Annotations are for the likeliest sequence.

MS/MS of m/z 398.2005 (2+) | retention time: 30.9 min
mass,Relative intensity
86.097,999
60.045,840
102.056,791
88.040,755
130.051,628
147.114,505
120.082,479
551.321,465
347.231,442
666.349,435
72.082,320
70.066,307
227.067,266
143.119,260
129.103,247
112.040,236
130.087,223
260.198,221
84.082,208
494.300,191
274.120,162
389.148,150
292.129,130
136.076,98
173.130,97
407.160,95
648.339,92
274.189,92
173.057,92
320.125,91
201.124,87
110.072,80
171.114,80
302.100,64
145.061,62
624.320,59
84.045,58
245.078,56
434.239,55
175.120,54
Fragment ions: {"147.11": "y1 +K", "260.20": "y2 +L", "347.23": "y3 +S", "494.30": "y4 +F", "551.32": "y5 +G", "666.35": "y6 +D", "130.05": "b1 +(+42.01)-S", "245.08": "b2 +D", "302.10": "b3 +G", "129.10": "y1-H2O", "130.09": "y1-NH3", "648.34": "y6-H2O", "227.07": "b2-H2O", "102.06": "a1", "145.06": "DG-CO internal", "173.06": "DG internal", "173.13": "SL-CO internal", "201.12": "SL internal", "274.12": "GFS-H2O internal", "292.13": "GFS internal", "320.13": "DGF internal", "407.16": "DGFS internal", "60.05": "immonium S", "84.08": "immonium K-NH3", "86.10": "immonium L/I", "88.04": "immonium D", "120.08": "immonium F"}
Match: (+42.01)-SDGFSLK (firm, 99%)
Elemental formula: C35H54N8O13
Share of listed intensity explained: 83%
Bond coverage: 6 of 6
Observed mass: 794.386 Da
Stretches of unproven order: none

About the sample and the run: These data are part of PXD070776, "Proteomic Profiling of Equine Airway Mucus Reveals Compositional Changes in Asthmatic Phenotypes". Taxon: Equus caballus. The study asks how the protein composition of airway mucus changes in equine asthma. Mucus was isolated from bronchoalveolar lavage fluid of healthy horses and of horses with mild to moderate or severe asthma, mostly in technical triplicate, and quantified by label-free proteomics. Sample details: material: airway mucus from bronchoalveolar lavage fluid; extract: Alcian Blue precipitated mucus pellet, FASP tryptic digest. Peptides were generated by digestion with trypsin. The instrument was Q Exactive HF, and the fragmentation method was HCD.